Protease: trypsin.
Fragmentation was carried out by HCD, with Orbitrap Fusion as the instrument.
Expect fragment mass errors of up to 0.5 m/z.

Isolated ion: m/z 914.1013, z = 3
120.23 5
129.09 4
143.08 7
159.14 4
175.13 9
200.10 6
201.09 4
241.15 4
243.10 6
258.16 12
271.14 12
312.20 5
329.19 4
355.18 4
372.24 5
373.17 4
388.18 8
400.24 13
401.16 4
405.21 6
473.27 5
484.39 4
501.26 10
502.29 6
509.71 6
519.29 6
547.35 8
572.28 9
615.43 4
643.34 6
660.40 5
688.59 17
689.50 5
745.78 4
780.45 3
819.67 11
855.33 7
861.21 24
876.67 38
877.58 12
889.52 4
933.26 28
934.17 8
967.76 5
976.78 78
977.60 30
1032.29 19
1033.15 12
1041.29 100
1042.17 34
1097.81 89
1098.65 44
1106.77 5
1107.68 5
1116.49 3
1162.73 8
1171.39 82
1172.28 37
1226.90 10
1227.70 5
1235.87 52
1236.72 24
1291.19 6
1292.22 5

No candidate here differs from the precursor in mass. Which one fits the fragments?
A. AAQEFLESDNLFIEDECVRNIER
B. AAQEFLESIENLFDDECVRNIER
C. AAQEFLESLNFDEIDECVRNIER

Answer: C
How many b and y ions match? 17 for A, 16 for B and 19 for C.

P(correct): 99%
Peak identities: 120.23 is immonium F; 143.08 is b2; 175.13 is y1; 243.10 is a3; 271.14 is b3; 372.24 is a4; 400.24 is b4; 401.16 is b4 13C; 519.29 is a5; 547.35 is b5; 643.34 is b6-NH3; 660.40 is b6; 688.59 is y11^2+; 745.78 is y12^2+; 819.67 is y13^2+; 876.67 is y14^2+; 889.52 is y7; 933.26 is y15^2+; 976.78 is y16^2+; 1032.29 is y17-H2O^2+; 1041.29 is y17^2+; 1097.81 is y18^2+; 1116.49 is y9-NH3; 1162.73 is b20^2+; 1171.39 is y19^2+; 1226.90 is y20-H2O^2+ or y20-NH3^2+; 1235.87 is y20^2+